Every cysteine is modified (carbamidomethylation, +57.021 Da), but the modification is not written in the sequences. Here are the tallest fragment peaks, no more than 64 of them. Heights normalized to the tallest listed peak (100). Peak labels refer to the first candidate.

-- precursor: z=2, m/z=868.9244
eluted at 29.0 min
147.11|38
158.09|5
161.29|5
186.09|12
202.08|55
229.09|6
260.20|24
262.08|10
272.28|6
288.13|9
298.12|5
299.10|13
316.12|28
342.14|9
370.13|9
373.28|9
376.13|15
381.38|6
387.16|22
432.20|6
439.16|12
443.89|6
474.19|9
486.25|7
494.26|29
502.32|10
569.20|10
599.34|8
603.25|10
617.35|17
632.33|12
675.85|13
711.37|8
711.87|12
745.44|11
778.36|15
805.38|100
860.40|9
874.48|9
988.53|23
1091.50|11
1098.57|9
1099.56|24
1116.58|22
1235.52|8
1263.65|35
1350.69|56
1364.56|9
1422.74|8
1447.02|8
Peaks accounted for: y1 +K 147.11; y2 +L 260.20; y3 +L 373.28; y4 +E 502.32; y5 +D 617.35; y6 +K 745.44; y7 +E 874.48; y8 +N 988.53; y9 +Q 1116.58; y10 +F 1263.65; y10++ 632.33; y11 +S 1350.69; y11++ 675.85; y12++ +A 711.37; b2 +SN 202.08; b3 +N 316.12; b4 +A 387.16; b5 +S 474.19; b11 1235.52; b12 +E 1364.56; y5-H2O 599.34; y8-NH3++ 486.25; y9-H2O 1098.57; y9-NH3 1099.56; b3-H2O 298.12; b3-NH3 299.10; b4-NH3 370.13; b6-H2O 603.25; a3 288.13; parent-NH3++ 860.40; internal-NA-CO 158.09; internal-NA 186.09; internal-NN 229.09; y12++ isotope 711.87
Proposed sequence: SNNASFQNEKDELLK
Conf.: very strong
Modified residues: none | Formula: C73H117N21O28 | Calculated mass: 1735.8377 Da | Error: -2.0 ppm | Bond coverage: 13 of 14 | From protein: NodB homology domain-containing protein (Fjoh_0297, A5FN85) | Location: 206-220 | Protein's organism: Flavobacterium johnsoniae | Order taken from the database: S1-N2

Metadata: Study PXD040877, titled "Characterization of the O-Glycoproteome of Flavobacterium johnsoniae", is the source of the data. Taxonomy: Flavobacterium johnsoniae UW101. The sample: strain: UW101; extract: SDS-PAGE gel bands, trypsin digest. Proteolysis was carried out with trypsin. Run on Orbitrap Fusion Lumos.